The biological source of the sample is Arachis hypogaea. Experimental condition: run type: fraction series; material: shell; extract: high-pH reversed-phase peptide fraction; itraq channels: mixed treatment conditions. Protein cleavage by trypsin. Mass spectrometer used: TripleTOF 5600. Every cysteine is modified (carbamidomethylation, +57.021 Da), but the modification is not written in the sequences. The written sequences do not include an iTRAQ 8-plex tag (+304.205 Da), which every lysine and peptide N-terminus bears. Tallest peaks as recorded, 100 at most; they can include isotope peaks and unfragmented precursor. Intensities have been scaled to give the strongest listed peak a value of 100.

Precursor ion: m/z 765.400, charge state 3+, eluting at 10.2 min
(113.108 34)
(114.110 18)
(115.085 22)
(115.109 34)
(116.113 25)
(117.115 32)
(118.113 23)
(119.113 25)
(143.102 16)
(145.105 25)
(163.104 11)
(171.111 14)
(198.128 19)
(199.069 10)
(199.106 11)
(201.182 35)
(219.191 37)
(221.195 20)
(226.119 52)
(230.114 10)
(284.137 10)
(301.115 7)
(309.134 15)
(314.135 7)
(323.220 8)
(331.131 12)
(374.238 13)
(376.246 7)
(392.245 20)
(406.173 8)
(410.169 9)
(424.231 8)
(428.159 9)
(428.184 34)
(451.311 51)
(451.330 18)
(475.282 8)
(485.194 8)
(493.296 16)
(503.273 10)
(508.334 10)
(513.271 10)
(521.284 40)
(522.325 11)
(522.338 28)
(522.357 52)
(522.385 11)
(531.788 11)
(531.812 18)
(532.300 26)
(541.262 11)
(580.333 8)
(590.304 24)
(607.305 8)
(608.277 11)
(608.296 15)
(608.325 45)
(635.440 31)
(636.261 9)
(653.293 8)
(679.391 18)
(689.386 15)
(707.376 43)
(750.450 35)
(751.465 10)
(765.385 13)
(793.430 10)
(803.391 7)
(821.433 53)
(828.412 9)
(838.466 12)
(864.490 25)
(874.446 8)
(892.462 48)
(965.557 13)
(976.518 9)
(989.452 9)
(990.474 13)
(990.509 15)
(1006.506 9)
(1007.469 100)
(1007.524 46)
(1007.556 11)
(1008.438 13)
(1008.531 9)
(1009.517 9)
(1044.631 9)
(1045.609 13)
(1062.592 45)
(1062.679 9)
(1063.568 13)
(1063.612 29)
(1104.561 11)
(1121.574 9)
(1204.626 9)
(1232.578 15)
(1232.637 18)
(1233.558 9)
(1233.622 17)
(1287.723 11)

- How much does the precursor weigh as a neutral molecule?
  By the relation M = (m/z − 1.00728) × 3, M is 2293.178 Da.

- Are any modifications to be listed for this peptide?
  None.

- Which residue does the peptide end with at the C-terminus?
  K, that is, lysine.

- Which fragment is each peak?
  {"451.311": "y1", "522.357": "y2", "635.440": "y3", "965.557": "y6", "1062.592": "y7", "531.812": "y7^2", "1287.723": "y9", "392.245": "b1", "521.284": "b2", "608.325": "b3", "707.376": "b4", "821.433": "b5", "892.462": "b6", "1104.561": "b8", "503.273": "b2-H2O", "590.304": "b3-H2O", "689.386": "b4-H2O", "874.446": "b6-H2O", "990.474": "b7-NH3", "493.296": "a2", "580.333": "a3", "679.391": "a4", "793.430": "a5", "301.115": "internal NAD", "541.262": "internal PTNDL", "653.293": "internal PQPTND", "113.108": "tag reporter", "114.110": "tag reporter", "115.109": "tag reporter", "116.113": "tag reporter", "117.115": "tag reporter", "118.113": "tag reporter", "119.113": "tag reporter"}

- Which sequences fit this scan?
  SESVNADPQPTNDLAK, confident

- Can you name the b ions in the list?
  b1, b2, b3, b4, b5, b6 and b8.

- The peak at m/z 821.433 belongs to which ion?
  m/z 821.433 is b5: the first 5 residues (SESVN), charge 1+.